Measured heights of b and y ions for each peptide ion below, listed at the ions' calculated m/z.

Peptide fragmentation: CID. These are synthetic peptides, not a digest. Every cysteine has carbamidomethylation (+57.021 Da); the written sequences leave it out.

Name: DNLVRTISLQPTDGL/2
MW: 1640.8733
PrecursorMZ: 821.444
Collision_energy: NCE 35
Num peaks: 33
230.077 1 b2
304.150 1 y3
343.161 1 b3
405.198 1 y4
442.230 2 b4
450.251 1 b8(2+)
502.251 71 y5
570.822 1 b10(2+)
598.331 4 b5
619.349 1 b11(2+)
630.309 41 y6
650.367 1 y12(2+)
669.872 1 b12(2+)
699.378 3 b6
706.909 1 y13(2+)
727.386 2 b13(2+)
743.393 5 y7
755.897 4 b14(2+)
763.930 1 y14(2+)
812.462 18 b7
830.425 8 y8
899.495 7 b8
943.509 1 y9
1012.579 70 b9
1044.557 3 y10
1140.637 100 b10
1200.658 4 y11
1237.690 1 b11
1299.727 1 y12
1338.738 1 b12
1412.811 1 y13
1453.765 1 b13
1510.786 1 b14

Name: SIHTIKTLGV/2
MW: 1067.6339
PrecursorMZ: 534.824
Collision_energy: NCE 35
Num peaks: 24
175.108 1 y2
201.123 1 b2
259.171 1 y5(2+)
288.192 1 y3
338.182 11 b3
340.708 1 b6(2+)
366.237 1 y7(2+)
389.239 1 y4
391.232 1 b7(2+)
434.766 100 y8(2+)
439.230 8 b4
447.774 7 b8(2+)
476.285 9 b9(2+)
491.308 1 y9(2+)
517.334 20 y5
552.314 3 b5
630.419 11 y6
680.409 2 b6
731.466 24 y7
781.457 2 b7
868.525 5 y8
894.541 3 b8
951.562 1 b9
981.609 1 y9

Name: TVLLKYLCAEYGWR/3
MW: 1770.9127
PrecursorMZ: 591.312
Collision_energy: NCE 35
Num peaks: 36
175.119 1 y1
181.103 1 y2(2+)
201.123 7 b2
209.614 1 y3(2+)
278.197 1 b5(2+)
291.145 1 y4(2+)
314.207 2 b3
355.666 1 y5(2+)
361.198 1 y2
391.185 1 y6(2+)
418.220 5 y3
427.292 1 b4
471.200 4 y7(2+)
496.286 1 b8(2+)
531.804 1 b9(2+)
555.386 1 b5
581.283 6 y4
596.326 1 b10(2+)
609.274 1 y9(2+)
673.322 5 y10(2+)
677.857 2 b11(2+)
710.326 3 y5
718.450 1 b6
729.864 13 y11(2+)
781.363 3 y6
786.406 100 y12(2+)
831.534 2 b7
835.940 1 y13(2+)
941.393 1 y7
991.565 1 b8
1054.477 1 y8
1062.602 1 b9
1191.644 1 b10
1217.541 1 y9
1354.708 1 b11
1411.729 1 b12

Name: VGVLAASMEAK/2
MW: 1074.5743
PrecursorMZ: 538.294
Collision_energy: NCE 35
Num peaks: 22
157.097 3 b2
218.150 6 y2
256.166 26 b3
283.136 1 y5(2+)
347.193 6 y3
354.173 1 y7(2+)
369.250 22 b4
410.715 3 y8(2+)
440.287 35 b5
460.250 15 y9(2+)
478.233 14 y4
511.324 23 b6
565.265 34 y5
598.356 5 b7
636.302 84 y6
707.339 100 y7
729.396 4 b8
820.423 62 y8
858.439 9 b9
919.492 7 y9
929.476 13 b10
976.513 6 y10

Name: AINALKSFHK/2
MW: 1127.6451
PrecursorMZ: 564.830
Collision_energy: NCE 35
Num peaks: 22
185.128 8 b2
284.172 6 y2
299.171 28 b3
323.687 1 y5(2+)
370.208 47 b4
380.229 1 y6(2+)
415.748 4 y7(2+)
423.248 4 b8(2+)
431.240 8 y3
472.769 100 y8(2+)
483.293 35 b5
491.777 49 b9(2+)
518.272 59 y4
529.311 8 y9(2+)
611.388 7 b6
646.367 58 y5
698.420 11 b7
759.451 36 y6
830.488 23 y7
845.488 17 b8
944.531 43 y8
982.547 63 b9

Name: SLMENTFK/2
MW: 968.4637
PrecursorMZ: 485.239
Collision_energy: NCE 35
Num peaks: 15
147.113 1 y1
201.123 21 b2
294.181 1 y2
332.164 3 b3
385.181 15 y6(2+)
395.229 1 y3
441.723 4 y7(2+)
461.206 3 b4
509.272 4 y4
575.249 1 b5
638.314 20 y5
676.297 1 b6
769.355 100 y6
823.365 1 b7
882.439 1 y7

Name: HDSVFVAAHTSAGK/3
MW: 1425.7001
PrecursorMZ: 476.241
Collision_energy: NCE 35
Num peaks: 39
138.089 1 y3(2+)
147.113 4 y1
204.134 6 y2
220.100 1 b4(2+)
253.093 36 b2
275.171 5 y3
293.635 2 b5(2+)
300.659 42 y6(2+)
336.177 30 y7(2+)
340.125 4 b3
343.169 30 b6(2+)
362.203 28 y4
371.696 52 y8(2+)
378.687 46 b7(2+)
414.206 7 b8(2+)
421.230 32 y9(2+)
439.194 28 b4
463.251 67 y5
482.735 5 b9(2+)
494.764 22 y10(2+)
533.259 26 b10(2+)
544.298 9 y11(2+)
576.775 9 b11(2+)
586.262 100 b5
587.814 67 y12(2+)
600.310 90 y6
612.294 11 b12(2+)
640.805 60 b13(2+)
645.328 82 y13(2+)
671.347 70 y7
685.330 69 b6
742.384 81 y8
756.367 42 b7
827.405 40 b8
841.453 15 y9
964.464 1 b9
988.521 6 y10
1065.511 1 b10
1087.589 1 y11

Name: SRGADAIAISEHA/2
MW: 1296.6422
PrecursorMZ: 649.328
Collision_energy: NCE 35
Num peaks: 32
227.114 18 y2
244.140 2 b2
301.162 1 b3
314.158 1 y6(2+)
336.177 3 b7(2+)
356.156 4 y3
371.696 3 b8(2+)
372.199 3 b4
406.219 1 y8(2+)
428.238 3 b9(2+)
443.188 29 y4
471.754 2 b10(2+)
487.226 40 b5
499.251 1 y10(2+)
527.762 3 y11(2+)
536.275 2 b11(2+)
556.273 16 y5
558.263 7 b6
604.805 100 b12(2+)
605.812 5 y12(2+)
627.310 26 y6
671.347 21 b7
740.394 4 y7
742.384 26 b8
811.431 31 y8
855.468 59 b9
926.458 2 y9
942.500 15 b10
997.495 1 y10
1054.516 9 y11
1071.543 85 b11
1210.617 1 y12

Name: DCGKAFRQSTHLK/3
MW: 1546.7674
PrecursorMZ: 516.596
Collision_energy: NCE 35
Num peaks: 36
147.113 1 y1
199.132 1 y3(2+)
231.094 1 b4(2+)
260.197 10 y2
276.065 12 b2
293.171 11 y5(2+)
333.086 3 b3
340.147 1 b6(2+)
357.201 3 y6(2+)
397.256 2 y3
418.198 8 b7(2+)
435.251 12 y7(2+)
461.181 4 b4
482.227 4 b8(2+)
498.303 7 y4
508.785 10 y8(2+)
525.743 2 b9(2+)
532.218 2 b5
544.304 47 y9(2+)
576.267 4 b10(2+)
585.336 4 y5
608.352 17 y10(2+)
636.862 98 y11(2+)
644.796 100 b11(2+)
679.287 6 b6
701.338 74 b12(2+)
713.394 4 y6
716.878 5 y12(2+)
835.388 1 b7
869.495 1 y7
963.447 1 b8
1016.564 1 y8
1050.479 1 b9
1087.601 1 y9
1151.526 1 b10
1288.585 1 b11

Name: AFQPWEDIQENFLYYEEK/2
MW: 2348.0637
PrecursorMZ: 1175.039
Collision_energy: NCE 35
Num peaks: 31
347.171 1 b3
405.198 2 y3
444.224 1 b4
568.261 15 y4
630.303 1 b5
681.814 1 y10(2+)
731.325 17 y5
738.356 1 y11(2+)
759.346 4 b6
844.409 10 y6
860.391 1 y13(2+)
874.373 2 b7
953.431 1 y14(2+)
987.457 8 b8
991.477 7 y7
1001.957 100 y15(2+)
1105.520 13 y8
1115.516 5 b9
1139.521 1 y17(2+)
1234.563 15 y9
1244.558 4 b10
1358.601 2 b11
1362.621 21 y10
1475.705 7 y11
1505.670 4 b12
1590.732 13 y12
1618.754 5 b13
1719.775 6 y13
1781.817 5 b14
1905.854 1 y14
1944.880 2 b15

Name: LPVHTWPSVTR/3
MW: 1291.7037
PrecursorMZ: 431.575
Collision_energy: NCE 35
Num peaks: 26
175.119 1 y1
188.121 1 y3(2+)
211.144 4 b2
224.139 1 b4(2+)
274.663 1 b5(2+)
276.167 4 y2
280.164 100 y5(2+)
310.213 1 b3
367.703 53 b6(2+)
373.203 4 y6(2+)
375.235 10 y3
416.229 3 b7(2+)
447.271 5 b4
459.745 2 b8(2+)
462.267 22 y4
492.257 4 y8(2+)
509.279 1 b9(2+)
541.791 24 y9(2+)
548.319 4 b5
559.320 78 y5
734.398 26 b6
745.399 1 y6
831.451 1 b7
846.447 1 y7
918.483 1 b8
983.506 1 y8